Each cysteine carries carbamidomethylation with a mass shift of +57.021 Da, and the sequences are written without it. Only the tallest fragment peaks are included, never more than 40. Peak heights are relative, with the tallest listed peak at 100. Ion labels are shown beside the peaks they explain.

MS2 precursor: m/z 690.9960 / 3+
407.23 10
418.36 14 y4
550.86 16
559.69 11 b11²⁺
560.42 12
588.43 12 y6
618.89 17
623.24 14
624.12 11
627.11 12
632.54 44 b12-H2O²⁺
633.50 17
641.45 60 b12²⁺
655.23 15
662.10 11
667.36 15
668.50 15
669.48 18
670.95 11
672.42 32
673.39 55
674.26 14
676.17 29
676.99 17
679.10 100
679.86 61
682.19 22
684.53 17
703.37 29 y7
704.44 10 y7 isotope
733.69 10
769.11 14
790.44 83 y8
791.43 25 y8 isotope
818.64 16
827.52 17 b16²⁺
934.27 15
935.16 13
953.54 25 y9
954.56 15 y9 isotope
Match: VSSSHAYANSNYSDAVSALK
Conf.: 90%
Mods: none; Molecular formula: C88H135N25O33; Calculated monoisotopic mass: 2069.9654 Da; Mass error: +0.4 ppm; From protein: Immunogenic protein P37 (BB_K45, O50846); Protein positions: 193-212; Protein's organism: Borreliella burgdorferi; Order taken from the database: V1-N11, A15-V16, S17-K20

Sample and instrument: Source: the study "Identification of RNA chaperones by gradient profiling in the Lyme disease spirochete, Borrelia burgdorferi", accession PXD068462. Source organism: Borreliella burgdorferi. The sample: run type: fraction series; strain: B31-5A4; material: cell lysate; medium: BSK-II medium; extract: glycerol gradient 10-40% fraction; fraction: fraction 2. Peptides were generated by digestion with trypsin. The fragmentation method was CID, and the measurements were made on LTQ Orbitrap Velos. Fragment m/z values are accurate only to about 0.5.